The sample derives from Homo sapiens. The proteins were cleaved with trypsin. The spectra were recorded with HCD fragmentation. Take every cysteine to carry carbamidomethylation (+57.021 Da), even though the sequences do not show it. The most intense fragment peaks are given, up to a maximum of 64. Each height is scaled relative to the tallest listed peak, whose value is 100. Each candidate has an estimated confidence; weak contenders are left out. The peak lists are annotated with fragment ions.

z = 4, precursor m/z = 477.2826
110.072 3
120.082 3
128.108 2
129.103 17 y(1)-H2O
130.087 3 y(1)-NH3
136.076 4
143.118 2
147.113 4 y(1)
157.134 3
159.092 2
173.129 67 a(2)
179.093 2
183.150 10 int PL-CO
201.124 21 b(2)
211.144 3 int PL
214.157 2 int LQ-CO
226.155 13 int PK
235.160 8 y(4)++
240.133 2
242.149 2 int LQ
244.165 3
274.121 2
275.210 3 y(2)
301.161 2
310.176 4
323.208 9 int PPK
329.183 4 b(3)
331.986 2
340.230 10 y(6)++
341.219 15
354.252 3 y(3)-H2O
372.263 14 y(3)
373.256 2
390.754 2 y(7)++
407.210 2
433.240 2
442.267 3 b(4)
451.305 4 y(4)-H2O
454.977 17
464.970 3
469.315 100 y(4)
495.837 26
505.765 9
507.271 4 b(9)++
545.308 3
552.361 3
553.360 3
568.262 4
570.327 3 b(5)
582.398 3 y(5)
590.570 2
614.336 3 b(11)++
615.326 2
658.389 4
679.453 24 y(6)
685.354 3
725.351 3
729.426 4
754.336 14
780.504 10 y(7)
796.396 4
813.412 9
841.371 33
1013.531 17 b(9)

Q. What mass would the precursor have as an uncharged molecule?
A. It comes to 1905.101 Da, via (m/z − 1.00728) × 4.

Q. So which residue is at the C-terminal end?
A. Lysine (K)

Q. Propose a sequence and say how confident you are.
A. SLQLQKDEAITPLPPKK, confident, 99%

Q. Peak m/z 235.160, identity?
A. Ion: y(4)++. m/z: 235.160. Corresponds to the last 4 residues (PPKK), charge 2+.